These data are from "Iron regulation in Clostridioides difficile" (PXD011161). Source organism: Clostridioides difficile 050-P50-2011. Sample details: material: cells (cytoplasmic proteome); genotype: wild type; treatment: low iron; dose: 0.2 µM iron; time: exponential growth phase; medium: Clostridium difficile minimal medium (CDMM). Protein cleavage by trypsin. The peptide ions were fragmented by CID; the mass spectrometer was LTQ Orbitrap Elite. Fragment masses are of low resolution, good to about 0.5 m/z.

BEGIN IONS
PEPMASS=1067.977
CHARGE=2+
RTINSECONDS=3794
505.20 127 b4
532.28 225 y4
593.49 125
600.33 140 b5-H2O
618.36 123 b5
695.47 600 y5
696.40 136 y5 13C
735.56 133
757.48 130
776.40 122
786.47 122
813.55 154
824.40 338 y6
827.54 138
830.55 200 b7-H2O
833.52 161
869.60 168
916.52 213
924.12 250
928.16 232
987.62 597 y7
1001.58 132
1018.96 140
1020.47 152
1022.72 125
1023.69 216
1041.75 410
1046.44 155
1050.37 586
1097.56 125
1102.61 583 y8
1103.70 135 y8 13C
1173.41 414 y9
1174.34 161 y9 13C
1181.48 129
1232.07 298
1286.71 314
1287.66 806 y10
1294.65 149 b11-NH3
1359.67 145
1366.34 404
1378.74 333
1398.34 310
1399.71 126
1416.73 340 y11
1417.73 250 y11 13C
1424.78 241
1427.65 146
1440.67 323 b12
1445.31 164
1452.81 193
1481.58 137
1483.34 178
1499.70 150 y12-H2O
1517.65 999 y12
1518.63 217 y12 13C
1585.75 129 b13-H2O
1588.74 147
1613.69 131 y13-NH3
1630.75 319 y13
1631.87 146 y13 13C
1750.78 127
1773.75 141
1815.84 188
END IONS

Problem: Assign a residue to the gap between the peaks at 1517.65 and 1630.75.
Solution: With a residue mass of 113.08, leucine or isoleucine (L/I) matches the gap of 113.10.

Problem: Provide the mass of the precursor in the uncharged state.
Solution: It is 2133.939 Da, since (m/z − 1.00728) × 2 gives that value.

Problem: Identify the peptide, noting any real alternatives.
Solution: {"FDELITENADYEYEVER": "99%"}

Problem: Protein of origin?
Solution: DUF4132 domain-containing protein (SAMEA1402366_03322, A0AB74R811), residues 709 to 725; the same sequence is also encoded elsewhere (other genes: 5).

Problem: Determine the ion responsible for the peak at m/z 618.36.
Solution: You are looking at b5 at m/z 618.36, which corresponds to the first 5 residues (FDELI), charge 1+.

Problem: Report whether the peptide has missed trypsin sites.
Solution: There are none.

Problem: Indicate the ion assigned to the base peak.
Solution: Peak m/z 1517.65 -> y12: the last 12 residues (TENADYEYEVER), charge 1+.